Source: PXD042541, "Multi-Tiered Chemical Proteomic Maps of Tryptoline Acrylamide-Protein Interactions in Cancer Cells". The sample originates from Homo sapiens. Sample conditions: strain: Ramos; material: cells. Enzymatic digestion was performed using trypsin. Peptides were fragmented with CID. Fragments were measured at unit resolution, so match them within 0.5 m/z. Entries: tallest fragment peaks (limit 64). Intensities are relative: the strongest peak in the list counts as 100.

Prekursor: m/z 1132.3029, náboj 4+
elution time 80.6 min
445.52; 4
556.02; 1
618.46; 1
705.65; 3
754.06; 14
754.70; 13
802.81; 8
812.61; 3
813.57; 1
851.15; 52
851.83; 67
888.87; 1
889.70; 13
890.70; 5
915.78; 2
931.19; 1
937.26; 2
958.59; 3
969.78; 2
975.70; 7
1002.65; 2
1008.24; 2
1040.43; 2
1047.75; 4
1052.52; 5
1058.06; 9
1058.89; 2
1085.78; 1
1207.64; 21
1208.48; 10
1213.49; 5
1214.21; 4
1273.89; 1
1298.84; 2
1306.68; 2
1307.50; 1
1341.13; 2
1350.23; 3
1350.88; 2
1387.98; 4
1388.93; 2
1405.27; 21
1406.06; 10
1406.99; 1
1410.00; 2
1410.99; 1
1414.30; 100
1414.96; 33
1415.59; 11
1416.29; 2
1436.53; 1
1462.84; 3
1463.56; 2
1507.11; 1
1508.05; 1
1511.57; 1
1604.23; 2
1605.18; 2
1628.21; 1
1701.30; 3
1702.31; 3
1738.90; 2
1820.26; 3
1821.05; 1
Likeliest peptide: (tmtpro)-AAEAAASAYYNPGNPHNVYM(ox)PTSQPPPPPYYPPEDK(tmtpro) (high, 90%)
Modified residues: a TMTpro tag on the N-terminus, oxidation on M20 and a TMTpro tag on K36 | Elemental formula: C194[13C]14H299N45[15N]4O62S | Monoisotopic mass: 4525.1822 Da | Error: +0.1 ppm | Share of listed intensity explained: 21% | Cleavages seen: 6 of 35 | Protein: WW domain-binding protein 2 (WBP2, Q969T9) | Taxon: Homo sapiens | Neutral mass: 4525.182 Da | Residues whose order the peaks leave open: A1-T22, S23-Q24, P28-Y31, P32-K36
Annotation:
y12(2+)	851.15
y10(2+)	754.06
y5	889.70
y11(2+)	802.81
y5+i	890.70
y5(2+)	445.52
y14(2+)	958.59
y9(2+)	705.65
y11	1604.23
y11+i	1605.18